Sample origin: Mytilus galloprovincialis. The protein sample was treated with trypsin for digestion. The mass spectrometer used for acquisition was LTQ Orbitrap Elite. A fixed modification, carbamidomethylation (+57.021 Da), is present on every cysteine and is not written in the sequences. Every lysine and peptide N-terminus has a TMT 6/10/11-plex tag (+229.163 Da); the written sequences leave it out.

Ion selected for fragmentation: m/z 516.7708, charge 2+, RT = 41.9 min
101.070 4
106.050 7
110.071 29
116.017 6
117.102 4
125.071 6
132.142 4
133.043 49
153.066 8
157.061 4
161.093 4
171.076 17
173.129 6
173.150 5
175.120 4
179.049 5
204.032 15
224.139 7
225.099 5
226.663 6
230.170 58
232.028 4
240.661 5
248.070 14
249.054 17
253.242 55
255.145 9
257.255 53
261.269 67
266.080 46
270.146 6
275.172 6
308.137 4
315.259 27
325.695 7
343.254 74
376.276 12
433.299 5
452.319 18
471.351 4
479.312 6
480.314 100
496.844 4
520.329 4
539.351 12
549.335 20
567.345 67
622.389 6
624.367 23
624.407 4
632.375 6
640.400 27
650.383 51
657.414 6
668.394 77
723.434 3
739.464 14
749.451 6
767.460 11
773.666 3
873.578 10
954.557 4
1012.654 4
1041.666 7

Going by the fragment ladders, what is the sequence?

The neutral mass calculated from the precursor m/z 516.7708 and charge 2+ is 1031.527 Da.

Take a proton (1.007) as the start and read the b series from the N-terminus:
b1 343.254: +342.247 = L/I with the terminal +229.16
b2 480.314: +137.060 = H
b3 567.345: +87.031 = S
b4 668.394: +101.049 = T
b5 767.460: +99.066 = V
From the last b ion to the whole peptide (MH+, less water): 247.06 = a gap that could be C(+57.02) + S

That gives LHSTV{247.06}; these steps do not settle the rest. Leu and Ile weigh the same, so both are written L.

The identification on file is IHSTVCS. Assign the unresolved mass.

C(+57.02)S accounts for the 247.06 gap (calc. 247.063).
Whole peptide: calculated 1031.527 Da, measured 1031.527.

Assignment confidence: 0.99
Fragment annotation:
* 106.050 = y1
* 266.080 = y2
* 343.254 = b1
* 480.314 = b2
* 567.345 = b3
* 668.394 = b4
* 767.460 = b5
* 248.070 = y2-18
* 549.335 = b3-18
* 650.383 = b4-18
* 325.695 = b4-18^2
* 749.451 = b5-18
* 315.259 = a1
* 452.319 = a2
* 539.351 = a3
* 640.400 = a4
* 739.464 = a5
* 225.099 = HS internal
* 110.071 = immonium H
* 133.043 = immonium C(cam)
* 230.170 = tag ion